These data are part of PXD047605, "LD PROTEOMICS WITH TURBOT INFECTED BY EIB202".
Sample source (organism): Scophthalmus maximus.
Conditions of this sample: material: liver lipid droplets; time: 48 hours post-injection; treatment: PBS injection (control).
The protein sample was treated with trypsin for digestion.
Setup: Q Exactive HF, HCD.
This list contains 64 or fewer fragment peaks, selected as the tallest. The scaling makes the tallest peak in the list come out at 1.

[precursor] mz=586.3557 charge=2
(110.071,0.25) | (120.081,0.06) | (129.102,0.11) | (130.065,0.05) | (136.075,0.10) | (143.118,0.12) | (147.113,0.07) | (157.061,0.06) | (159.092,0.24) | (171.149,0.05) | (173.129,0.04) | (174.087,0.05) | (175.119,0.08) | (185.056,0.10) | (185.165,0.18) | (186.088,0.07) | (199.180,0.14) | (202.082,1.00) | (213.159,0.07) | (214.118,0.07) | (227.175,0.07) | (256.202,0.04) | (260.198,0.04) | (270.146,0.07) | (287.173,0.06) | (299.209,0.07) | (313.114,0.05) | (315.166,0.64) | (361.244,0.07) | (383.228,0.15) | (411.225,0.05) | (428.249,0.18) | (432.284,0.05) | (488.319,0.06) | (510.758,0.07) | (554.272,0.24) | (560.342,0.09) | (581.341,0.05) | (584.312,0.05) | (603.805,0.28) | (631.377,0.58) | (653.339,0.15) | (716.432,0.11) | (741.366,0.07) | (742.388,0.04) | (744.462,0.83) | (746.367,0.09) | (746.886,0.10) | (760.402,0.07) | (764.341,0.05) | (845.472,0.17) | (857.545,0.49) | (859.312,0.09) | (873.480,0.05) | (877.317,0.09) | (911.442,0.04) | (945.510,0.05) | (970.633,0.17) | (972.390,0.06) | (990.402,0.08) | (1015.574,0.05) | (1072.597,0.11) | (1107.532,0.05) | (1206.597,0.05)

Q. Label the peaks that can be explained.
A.
147.113  y1+ +K
260.198  y2+ +L
361.244  y3+ +T
432.284  y4+ +A
560.342  y5+ +Q
631.377  y6+ +A
744.462  y7+ +I
857.545  y8+ +L
970.633  y9+ +L
202.082  b2+ +SN
315.166  b3+ +L
428.249  b4+ +L
129.102  y1-H2O+
185.056  b2-NH3+
411.225  b4-NH3+
174.087  a2+
287.173  a3+
199.180  LL-CO internal
227.175  LL internal

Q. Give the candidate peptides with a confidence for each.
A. SNLLIAQATLK, probability 0.99
Probably co-isolated: VGGLEEVTLVR (2+, m/z 586.34): y1+ 175.119, b3+ 214.118, y4+ 488.319, y6+ 716.432, y7+ 845.472, y9+ 1015.574, y10+ 1072.597